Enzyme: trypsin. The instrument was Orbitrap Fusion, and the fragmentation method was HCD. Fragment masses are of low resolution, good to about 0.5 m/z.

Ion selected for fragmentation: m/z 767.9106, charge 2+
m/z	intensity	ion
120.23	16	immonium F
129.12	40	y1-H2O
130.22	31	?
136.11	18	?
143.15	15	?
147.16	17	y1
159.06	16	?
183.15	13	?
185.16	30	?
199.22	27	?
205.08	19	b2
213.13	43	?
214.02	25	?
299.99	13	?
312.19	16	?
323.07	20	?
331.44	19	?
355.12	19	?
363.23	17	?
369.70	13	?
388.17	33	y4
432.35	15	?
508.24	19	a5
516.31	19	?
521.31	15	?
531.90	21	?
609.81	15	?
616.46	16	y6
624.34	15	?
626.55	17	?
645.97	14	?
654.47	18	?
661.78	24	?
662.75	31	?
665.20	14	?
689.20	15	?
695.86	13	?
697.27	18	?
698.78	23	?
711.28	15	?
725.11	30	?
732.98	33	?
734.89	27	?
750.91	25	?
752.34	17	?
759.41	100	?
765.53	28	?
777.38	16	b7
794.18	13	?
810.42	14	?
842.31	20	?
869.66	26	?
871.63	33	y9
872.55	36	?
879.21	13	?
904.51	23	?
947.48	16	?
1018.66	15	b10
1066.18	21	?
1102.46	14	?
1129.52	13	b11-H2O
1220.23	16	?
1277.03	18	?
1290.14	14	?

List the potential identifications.
  GFTDDKIAAVEAGLK | 98%

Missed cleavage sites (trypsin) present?
Cleavage was missed after K6, for a total of 1.